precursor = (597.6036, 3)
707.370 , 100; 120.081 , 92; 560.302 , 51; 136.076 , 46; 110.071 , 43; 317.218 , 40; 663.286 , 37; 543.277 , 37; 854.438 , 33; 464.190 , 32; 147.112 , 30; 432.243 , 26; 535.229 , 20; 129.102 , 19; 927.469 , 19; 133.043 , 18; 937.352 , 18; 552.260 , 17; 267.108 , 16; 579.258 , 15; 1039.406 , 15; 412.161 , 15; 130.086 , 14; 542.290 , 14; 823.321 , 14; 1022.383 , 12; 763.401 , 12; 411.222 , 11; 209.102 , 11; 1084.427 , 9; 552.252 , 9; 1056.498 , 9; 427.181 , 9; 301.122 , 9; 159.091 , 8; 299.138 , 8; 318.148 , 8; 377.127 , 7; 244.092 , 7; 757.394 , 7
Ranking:
#1 YYHAQC[+57.0215]NFFQDGLK (confident)
PTMs: carbamidomethylation on C6; Intensity explained: 80%; Bonds covered: 10 of 13; Observed mass: 1789.789 Da; Order not shown by the fragments: Y1-H3, G12-L13
Ions assigned:
110.071 H immonium
120.081 F immonium
129.102 y1-H2O
130.086 y1-NH3
133.043 C(cam) immonium
136.076 Y immonium
147.112 y1
209.102 int HA
244.092 int QD
299.138 a2
317.218 y3
412.161 b6(2+)
432.243 y4
464.190 b3
535.229 b4
542.290 y5-H2O
543.277 y5-NH3
560.302 y5
663.286 b5
707.370 y6
823.321 b6
854.438 y7
937.352 b7
1084.427 b8

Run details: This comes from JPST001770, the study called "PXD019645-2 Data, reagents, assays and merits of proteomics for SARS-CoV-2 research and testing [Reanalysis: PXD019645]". Cell line proteomes, deep-scale with peptide fractionation; LC-MS/MS on an Orbitrap Fusion Lumos; reanalysed with MaxQuant. The protein sample was treated with trypsin for digestion. The data come from Orbitrap Fusion Lumos.